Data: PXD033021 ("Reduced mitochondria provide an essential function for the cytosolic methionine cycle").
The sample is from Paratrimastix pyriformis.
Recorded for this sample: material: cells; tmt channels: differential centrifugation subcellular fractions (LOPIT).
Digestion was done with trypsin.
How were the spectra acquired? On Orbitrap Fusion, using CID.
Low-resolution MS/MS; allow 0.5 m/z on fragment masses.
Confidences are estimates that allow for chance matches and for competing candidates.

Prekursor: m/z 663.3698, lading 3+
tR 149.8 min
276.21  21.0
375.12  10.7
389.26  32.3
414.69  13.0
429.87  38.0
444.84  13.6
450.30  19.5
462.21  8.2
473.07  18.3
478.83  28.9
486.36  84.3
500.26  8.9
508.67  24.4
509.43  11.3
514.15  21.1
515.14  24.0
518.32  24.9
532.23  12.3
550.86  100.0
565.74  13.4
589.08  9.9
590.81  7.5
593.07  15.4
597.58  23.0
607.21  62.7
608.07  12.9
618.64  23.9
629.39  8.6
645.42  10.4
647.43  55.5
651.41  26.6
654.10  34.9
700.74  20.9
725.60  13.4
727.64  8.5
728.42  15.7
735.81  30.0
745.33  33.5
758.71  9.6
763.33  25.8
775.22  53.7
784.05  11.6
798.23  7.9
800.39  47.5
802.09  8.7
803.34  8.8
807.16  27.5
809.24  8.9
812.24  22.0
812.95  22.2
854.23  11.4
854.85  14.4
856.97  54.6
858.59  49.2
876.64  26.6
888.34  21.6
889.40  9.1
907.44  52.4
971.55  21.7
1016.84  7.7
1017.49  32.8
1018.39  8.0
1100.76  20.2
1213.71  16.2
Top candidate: (tmt)-FAPAELIEIQEEITR (almost certain)
Modifications: a TMT 6/10/11-plex tag on the N-terminus; Chemical formula: C87[13C]4H147N20[15N]O28; Monoisotopic mass: 1987.0829 Da; Mass error: +2.3 ppm; Matched intensity: 59%; Cleavages seen: 10 of 14; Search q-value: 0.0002; Protein: Uncharacterized protein (PAPYR_4258, A0ABQ8UMM5); Stretches of unproven order: F1-E5
Ions assigned: 550.86 = b_8++, 486.36 = b_7++, 607.21 = b_9++, 647.43 = y_5+, 856.97 = b_13++, 775.22 = y_6+, 907.44 = b_14++, 858.59 = b_6+, 800.39 = b_12++, 429.87 = b_6++, 745.33 = b_5+, 1017.49 = y_8+, 389.26 = y_3+, 735.81 = b_11++, 518.32 = y_4+, 971.55 = b_7+, 888.34 = y_7+, 276.21 = y_2+, 1100.76 = b_8+, 1213.71 = b_9+, 444.84 = y_7++, 565.74 = y_9++, 889.40 = y_7+ isotope, 500.26 = y_4-H2O+ or y_8-H2O++, 629.39 = y_5-H2O+, 1018.39 = y_8+ isotope